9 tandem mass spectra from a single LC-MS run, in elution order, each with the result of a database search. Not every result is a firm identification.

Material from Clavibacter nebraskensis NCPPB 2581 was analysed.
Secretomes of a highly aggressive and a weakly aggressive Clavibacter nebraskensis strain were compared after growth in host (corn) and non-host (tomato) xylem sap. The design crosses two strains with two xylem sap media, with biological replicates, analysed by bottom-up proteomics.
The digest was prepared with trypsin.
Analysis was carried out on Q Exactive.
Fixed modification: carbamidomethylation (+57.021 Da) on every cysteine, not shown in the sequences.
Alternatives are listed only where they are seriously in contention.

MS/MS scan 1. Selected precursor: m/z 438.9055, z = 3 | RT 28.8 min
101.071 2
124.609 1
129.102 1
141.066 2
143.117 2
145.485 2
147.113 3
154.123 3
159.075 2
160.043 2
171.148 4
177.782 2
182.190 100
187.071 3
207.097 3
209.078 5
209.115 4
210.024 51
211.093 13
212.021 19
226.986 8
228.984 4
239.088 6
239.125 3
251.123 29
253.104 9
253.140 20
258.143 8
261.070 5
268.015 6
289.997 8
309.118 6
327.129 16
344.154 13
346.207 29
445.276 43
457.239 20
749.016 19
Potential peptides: {"QSQLIDNAVAQK": 0.90}
Calculated monoisotopic mass: 1313.6939 Da; Share of listed intensity explained: 28%
Fragment assignments:
101.071 → a1
129.102 → y1-H2O
147.113 → y1
258.143 → y2-NH3
327.129 → b3-NH3
344.154 → b3
346.207 → y3
445.276 → y4
457.239 → b4

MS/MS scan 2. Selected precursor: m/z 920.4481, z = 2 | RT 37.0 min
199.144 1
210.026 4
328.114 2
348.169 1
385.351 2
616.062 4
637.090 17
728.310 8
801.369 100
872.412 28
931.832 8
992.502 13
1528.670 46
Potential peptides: {"VVLPDDTEVAPPSANCR": 0.90}
Calculated monoisotopic mass: 1838.8833 Da; Share of listed intensity explained: 76%
Fragment assignments:
199.144 → b2
328.114 → int PDD
801.369 → y7
872.412 → y8
1528.670 → y14

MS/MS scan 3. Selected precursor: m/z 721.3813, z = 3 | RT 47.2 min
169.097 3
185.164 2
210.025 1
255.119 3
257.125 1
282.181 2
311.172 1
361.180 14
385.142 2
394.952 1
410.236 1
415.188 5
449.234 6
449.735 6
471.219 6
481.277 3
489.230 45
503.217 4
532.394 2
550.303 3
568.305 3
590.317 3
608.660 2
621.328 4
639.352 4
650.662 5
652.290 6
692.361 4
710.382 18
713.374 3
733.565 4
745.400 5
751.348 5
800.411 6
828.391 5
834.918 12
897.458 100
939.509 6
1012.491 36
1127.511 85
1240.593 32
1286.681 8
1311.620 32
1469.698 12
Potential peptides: {"LVPAIGAASAALDDPSCGHLVK": 0.90}
Calculated monoisotopic mass: 2161.1201 Da; Share of listed intensity explained: 66%
Fragment assignments:
169.097 → int PA
185.164 → a2
282.181 → int PAI
410.236 → int PAIGA
449.234 → y8 2+
449.735 → y8 2+ isotope
481.277 → int PAIGAA
650.662 → y20 3+
713.374 → y6
800.411 → y7
897.458 → y8
1012.491 → y9
1127.511 → y10
1240.593 → y11
1311.620 → y12
1469.698 → y14

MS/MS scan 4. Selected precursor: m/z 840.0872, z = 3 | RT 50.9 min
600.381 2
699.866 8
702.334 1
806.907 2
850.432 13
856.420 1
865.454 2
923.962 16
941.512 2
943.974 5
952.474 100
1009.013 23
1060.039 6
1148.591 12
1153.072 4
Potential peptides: {"VDADTLGFSVDEATRPEDLAAVAR": 0.90}
Calculated monoisotopic mass: 2517.2347 Da; Share of listed intensity explained: 86%
Fragment assignments:
600.381 → y6
699.866 → y13 2+
806.907 → y15 2+
850.432 → y16 2+
923.962 → y17 2+
941.512 → y9
943.974 → y18-NH3 2+
952.474 → y18 2+
1009.013 → y19 2+

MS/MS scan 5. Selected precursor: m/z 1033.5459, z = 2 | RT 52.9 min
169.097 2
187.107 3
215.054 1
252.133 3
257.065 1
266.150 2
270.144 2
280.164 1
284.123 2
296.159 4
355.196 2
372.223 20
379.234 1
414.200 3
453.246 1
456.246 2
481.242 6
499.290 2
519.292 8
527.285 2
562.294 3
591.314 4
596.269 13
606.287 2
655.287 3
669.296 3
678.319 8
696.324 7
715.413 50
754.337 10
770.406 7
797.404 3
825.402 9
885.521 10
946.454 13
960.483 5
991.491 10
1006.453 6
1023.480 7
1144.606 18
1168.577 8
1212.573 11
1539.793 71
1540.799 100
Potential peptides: {"VLAGDAPEGLEEGLPVFPAGK": 0.90}
Calculated monoisotopic mass: 2065.0732 Da; Share of listed intensity explained: 62%
Fragment assignments:
187.107 → y2-NH3
284.123 → int DAP
355.196 → y4-NH3
372.223 → y4
456.246 → b5
499.290 → a6
519.292 → y5
527.285 → b6
715.413 → y7
770.406 → y15 2+
797.404 → y16-NH3 2+
885.521 → y9
1539.793 → y15
1540.799 → y15 isotope

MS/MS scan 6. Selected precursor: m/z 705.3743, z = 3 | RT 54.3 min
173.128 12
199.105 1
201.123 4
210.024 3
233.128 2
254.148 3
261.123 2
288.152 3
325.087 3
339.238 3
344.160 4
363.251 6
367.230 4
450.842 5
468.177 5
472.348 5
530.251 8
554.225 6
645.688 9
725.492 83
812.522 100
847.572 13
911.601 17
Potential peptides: {"TVYDFSEPYTVSPGVIIVK": 0.90}
Calculated monoisotopic mass: 2113.0983 Da; Share of listed intensity explained: 78%
Fragment assignments:
173.128 → a2
201.123 → b2
233.128 → int PY-CO
254.148 → int PGV
261.123 → int PY
363.251 → y7 2+
472.348 → y4
725.492 → y7
812.522 → y8
911.601 → y9

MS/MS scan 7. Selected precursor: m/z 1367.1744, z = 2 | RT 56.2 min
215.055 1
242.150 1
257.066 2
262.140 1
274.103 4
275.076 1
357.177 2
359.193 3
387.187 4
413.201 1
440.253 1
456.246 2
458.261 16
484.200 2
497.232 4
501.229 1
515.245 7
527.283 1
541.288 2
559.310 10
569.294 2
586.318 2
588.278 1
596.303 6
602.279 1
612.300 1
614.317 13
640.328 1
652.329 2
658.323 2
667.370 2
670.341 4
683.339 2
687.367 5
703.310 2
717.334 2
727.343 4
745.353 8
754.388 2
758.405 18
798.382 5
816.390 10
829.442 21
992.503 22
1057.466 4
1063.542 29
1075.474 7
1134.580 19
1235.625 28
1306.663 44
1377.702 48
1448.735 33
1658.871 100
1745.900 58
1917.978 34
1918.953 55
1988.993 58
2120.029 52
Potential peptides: {"SADIQVMAGDSPLAAATAAYAAQTPVDK": 0.99}
Calculated monoisotopic mass: 2732.3327 Da; Share of listed intensity explained: 85%
Fragment assignments:
242.150 → int IQ
262.140 → y2
274.103 → b3
357.177 → int DIQ
359.193 → a4
387.187 → b4
413.201 → int DSPL
440.253 → y4-H2O
456.246 → int DIQV
458.261 → y4
497.232 → b5-H2O
515.245 → b5
559.310 → y5
586.318 → a6
596.303 → b6-H2O
614.317 → b6
670.341 → y6-NH3
687.367 → y6
727.343 → b7-H2O
745.353 → b7
758.405 → y7
798.382 → b8-H2O
816.390 → b8
829.442 → y8
992.503 → y9
1057.466 → b11-H2O
1063.542 → y10
1075.474 → b11
1134.580 → y11
1235.625 → y12
1306.663 → y13
1377.702 → y14
1448.735 → y15
1658.871 → y17
1745.900 → y18
1988.993 → y21
2120.029 → y22

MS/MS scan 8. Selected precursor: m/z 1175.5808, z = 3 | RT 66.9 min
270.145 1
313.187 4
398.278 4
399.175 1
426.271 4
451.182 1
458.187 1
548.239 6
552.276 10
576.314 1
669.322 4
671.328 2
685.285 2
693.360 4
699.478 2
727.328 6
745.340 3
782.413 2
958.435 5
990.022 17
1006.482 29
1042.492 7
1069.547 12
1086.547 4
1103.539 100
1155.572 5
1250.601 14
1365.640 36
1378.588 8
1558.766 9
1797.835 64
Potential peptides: {"AALGIPAEAPNIEGYLFPATYDFPPGTSATDMVK": 0.60, "another sequence or form": 0.40}
Fragment assignments:
270.145 → int PAT
313.187 → b4
398.278 → a5
426.271 → b5
451.182 → int ATYD
552.276 → y11 2+
1006.482 → y10
1103.539 → y11
1250.601 → y12
1365.640 → y13
1797.835 → y17

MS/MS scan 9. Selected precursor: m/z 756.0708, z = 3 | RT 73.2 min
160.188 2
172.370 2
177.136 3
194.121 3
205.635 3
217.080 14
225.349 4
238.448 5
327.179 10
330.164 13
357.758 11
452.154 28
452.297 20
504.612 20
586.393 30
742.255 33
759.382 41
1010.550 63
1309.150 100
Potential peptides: {"SELVAETLGEQVFNYVLLNK": 0.60, "another sequence or form": 0.40}
Fragment assignments:
217.080 → b2
330.164 → b3
586.393 → y5
1010.550 → y8